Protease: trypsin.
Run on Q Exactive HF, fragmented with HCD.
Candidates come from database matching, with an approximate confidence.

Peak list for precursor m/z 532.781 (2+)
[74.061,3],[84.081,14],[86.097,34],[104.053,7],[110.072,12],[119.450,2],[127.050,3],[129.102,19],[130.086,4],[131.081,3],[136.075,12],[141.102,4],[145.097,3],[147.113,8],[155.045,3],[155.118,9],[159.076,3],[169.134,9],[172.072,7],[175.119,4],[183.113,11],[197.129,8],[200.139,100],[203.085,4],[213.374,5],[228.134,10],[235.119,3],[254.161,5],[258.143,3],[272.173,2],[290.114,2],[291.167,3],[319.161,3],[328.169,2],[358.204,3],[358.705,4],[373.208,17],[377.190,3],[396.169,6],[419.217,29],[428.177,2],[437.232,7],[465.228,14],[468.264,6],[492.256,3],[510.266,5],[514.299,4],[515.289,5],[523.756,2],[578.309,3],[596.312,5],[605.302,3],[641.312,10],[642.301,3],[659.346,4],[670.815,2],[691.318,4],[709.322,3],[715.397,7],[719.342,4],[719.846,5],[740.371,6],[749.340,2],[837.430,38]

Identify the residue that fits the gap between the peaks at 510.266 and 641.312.
Difference 131.046, in line with methionine (M) (residue mass 131.040).

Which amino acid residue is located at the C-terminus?
Lysine (K).

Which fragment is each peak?
147.113 [y1+], 373.208 [y3+], 510.266 [y4+], 641.312 [y5+], 740.371 [y6+], 837.430 [y7+], 419.217 [y7++], 228.134 [b2+], 129.102 [y1-H2O+], 130.086 [y1-NH3+], 258.143 [y2-H2O+], 492.256 [y4-H2O+], 200.139 [a2+], 169.134 [int PV-CO], 197.129 [int PV], 235.119 [int HP], 328.169 [int PVM], 465.228 [int PVMH], 691.318 [int PVMHPE], 84.081 [immonium K-NH3], 86.097 [immonium L/I], 104.053 [immonium M], 110.072 [immonium H]

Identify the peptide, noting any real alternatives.
NIPVMHPEK
Estimated confidence: high

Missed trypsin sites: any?
None were missed.